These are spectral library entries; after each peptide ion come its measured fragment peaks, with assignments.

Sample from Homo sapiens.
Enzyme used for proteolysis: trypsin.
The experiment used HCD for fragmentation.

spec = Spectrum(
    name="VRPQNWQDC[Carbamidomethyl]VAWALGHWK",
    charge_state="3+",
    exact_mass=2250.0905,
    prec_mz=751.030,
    MZ=[100.076,101.072,102.056,110.072,115.087,120.081,127.087,129.066,129.103,130.066,130.087,132.081,133.043,136.076,141.103,143.118,145.098,147.113,155.082,157.097,157.134,158.093,159.078,159.092,167.093,169.098,169.134,171.113,173.092,173.129,175.119,183.150,185.165,186.124,187.144,195.089,197.129,199.108,199.181,200.140,201.124,202.083,207.114,211.145,212.104,213.161,215.140,225.100,226.119,227.101,227.175,228.135,230.151,233.165,239.150,240.135,243.134,249.160,251.150,256.177,258.107,258.147,260.198,272.176,316.166,324.227,327.205,333.192,379.208,470.255,470.333,505.250,527.273,537.296,547.263,565.289,583.417,592.768,595.334,640.350,682.487,685.394,711.394,718.832,727.340,781.404,784.376,804.412,811.401,897.469,909.467,933.450,968.520,969.506,988.471,1024.499,1093.520,1094.500,1169.585,1184.526],
    ab=[101,199,135,467,97,751,77,46,999,154,246,41,113,397,44,82,143,320,87,34,36,39,41,516,97,83,37,73,87,115,300,253,207,96,72,40,46,36,86,90,123,86,43,337,34,132,79,40,114,68,46,95,37,70,265,83,35,47,70,149,35,34,187,76,35,133,36,97,42,77,451,35,122,39,34,108,40,44,169,88,42,36,172,36,128,105,44,36,37,168,36,41,174,43,40,183,110,38,34,46],
    ion=["","imm Q","","imm H","","","","","y1-H2O","","y1-NH3","","imm C(cam)","","","","","y1","","","","","","imm W","","","","","","","","","","","","","","","","","","","","","","","","","","","","","","","b2-NH3","","","","","b2","","","","","y2-NH3","","","y2","int. ALGH","y3","","","y4","","","","","b9++","b5","y5","","","y6","","y12-NH3++","b6","","","","y7","b7","","y8","","","b8","","","","b9"]
)
Confidence: probable

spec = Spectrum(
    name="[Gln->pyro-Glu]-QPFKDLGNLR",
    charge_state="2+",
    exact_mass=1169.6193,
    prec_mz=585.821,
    MZ=[110.073,120.082,129.104,130.088,136.077,147.114,158.094,159.093,165.103,172.073,173.130,175.121,177.104,181.099,185.167,199.183,201.125,205.099,209.094,211.146,213.162,215.141,226.121,229.095,231.151,242.152,243.135,249.101,260.199,263.141,271.180,276.173,285.157,288.205,296.153,320.137,324.148,324.229,340.127,357.155,372.179,373.189,385.218,391.201,399.733,402.249,403.237,408.191,408.243,425.217,433.223,435.272,442.242,449.222,459.272,466.248,470.239,470.337,474.271,481.779,484.263,555.331,563.814,572.357,576.817,577.314,581.276,582.346,583.421,599.287,609.356,666.388,669.376,670.358,684.377,687.384,694.455,697.372,700.442,712.367,712.468,713.354,713.481,732.358,754.395,769.396,782.464,798.459,813.529,815.480,823.496,841.512,845.444,866.414,883.439,884.429,929.526,958.532,962.547,996.526],
    ab=[20,228,488,17,65,29,35,21,26,51,25,166,31,149,21,16,20,21,165,37,16,158,16,28,21,16,102,21,24,17,22,225,20,150,145,27,273,24,19,39,24,24,27,25,37,40,16,17,146,28,15,26,22,14,431,15,17,149,37,111,23,17,14,601,111,123,90,20,34,305,20,17,25,38,40,999,24,35,121,55,178,27,46,19,45,19,31,21,71,145,18,98,23,16,27,20,21,20,151,15],
    ion=["","imm F","","","","","y1-NH3","","","int. GN","","y1","","a2","","","","","b2","","","","","","","","","","","","y2-NH3","int. FK","int. LGN","y2","","","","","","","","","","int. FKD","y7-NH3++","y3","","","y7++","","","","y4-NH3","","y4","b4-H2O","","","","y8++","b4","y5-NH3","","y5","parent-H2O++","parent-NH3++","b5-H2O","","","b5","","","y6-H2O","y6-NH3","a6","y6","","","","b6","","","","","","b7","","y7-NH3","","y7","","","","b8-NH3","b8","","","","y8","b9"]
)
Confidence: confident

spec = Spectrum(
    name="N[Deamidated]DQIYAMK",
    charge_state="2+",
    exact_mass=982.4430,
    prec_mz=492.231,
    MZ=[110.072,129.066,129.102,130.087,133.061,136.076,143.046,147.113,159.076,167.045,175.090,185.056,195.040,196.145,197.129,203.047,203.067,203.083,207.113,212.066,213.050,214.156,218.150,225.123,226.083,227.067,230.077,231.061,235.108,242.150,244.093,248.088,249.159,256.631,260.142,277.119,277.155,278.154,282.072,294.145,312.156,322.139,323.099,324.080,331.125,341.110,342.094,348.192,349.191,359.120,366.149,367.161,368.197,377.202,388.186,391.162,396.189,405.215,409.173,417.197,426.201,427.182,439.710,440.209,444.208,454.197,458.238,459.223,472.204,476.249,483.746,512.255,513.185,522.239,589.277,601.258,606.363,607.283,625.338,735.394,736.371,753.396,851.408,861.378,868.425,878.404],
    ab=[27,15,172,129,33,131,37,361,45,24,13,548,15,15,66,14,391,18,14,13,52,50,26,10,23,29,60,495,109,38,92,183,13,14,61,25,56,439,12,11,15,14,69,48,13,102,26,143,562,423,31,24,200,14,117,58,12,15,117,15,76,45,11,11,24,10,54,103,79,42,75,999,12,25,11,14,14,12,665,57,365,338,11,46,33,97],
    ion=["","","y1-H2O","y1-NH3","","imm Y","","y1","","","int. AM-CO","","","","","","a2","int. AM","int. YA-CO","","b2-H2O","int. QI-CO","","","","","","b2","int. YA","int. QI","int. DQ","","int. IY-CO","y4++","y2-H2O","","int. IY","y2","","","","","","","a3","b3-H2O","b3-NH3","int. IYA","y3","b3","int. YAM","","","y6++","","","","int. QIY","","","y7-NH3++","","","","a4","b4-H2O","","","b4","int. QIYA","","y4","","","","","","","y5","","y6-NH3","y6","","","y7",""]
)
Confidence: confident